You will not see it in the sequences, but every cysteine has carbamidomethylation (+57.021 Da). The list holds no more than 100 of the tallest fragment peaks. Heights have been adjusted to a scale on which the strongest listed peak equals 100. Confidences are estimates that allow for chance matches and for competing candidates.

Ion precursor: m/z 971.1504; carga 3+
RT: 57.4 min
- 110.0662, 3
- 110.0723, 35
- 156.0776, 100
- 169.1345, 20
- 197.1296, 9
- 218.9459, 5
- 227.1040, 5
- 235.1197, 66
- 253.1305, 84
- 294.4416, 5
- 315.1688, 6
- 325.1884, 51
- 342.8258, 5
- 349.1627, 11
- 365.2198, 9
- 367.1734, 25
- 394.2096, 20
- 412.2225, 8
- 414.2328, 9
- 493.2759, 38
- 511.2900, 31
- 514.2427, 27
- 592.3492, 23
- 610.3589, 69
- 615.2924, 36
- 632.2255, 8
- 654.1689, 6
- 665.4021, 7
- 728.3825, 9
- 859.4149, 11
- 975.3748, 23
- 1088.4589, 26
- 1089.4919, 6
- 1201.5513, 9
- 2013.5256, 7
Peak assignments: [(110.0723, "H immonium"), (156.0776, "y_1"), (169.1345, "a_2"), (197.1296, "b_2"), (227.1040, "int(PE)"), (235.1197, "y_2-H2O"), (253.1305, "y_2"), (315.1688, "int(VQS)"), (325.1884, "b_3"), (349.1627, "y_3-H2O"), (367.1734, "y_3"), (394.2096, "b_4-H2O"), (412.2225, "b_4"), (493.2759, "b_5-H2O"), (511.2900, "b_5"), (514.2427, "y_4"), (592.3492, "b_6-H2O"), (610.3589, "b_6"), (615.2924, "y_5"), (632.2255, "int(PEM(ox)EE)"), (728.3825, "y_6"), (859.4149, "y_7")]
Call: PVQSVVPEM(ox)EESGAQLLLEMLTFNPH
Assignment confidence: 80%
Alternatives: PVQSVVPEMEESGAQLLLEM(ox)LTFNPH - 10%
The site of the modification is ambiguous.
Protein's organism: Homo sapiens; Observed mass: 2910.429 Da

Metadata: The biological material was derived from Homo sapiens. MS2 fragmentation method: HCD.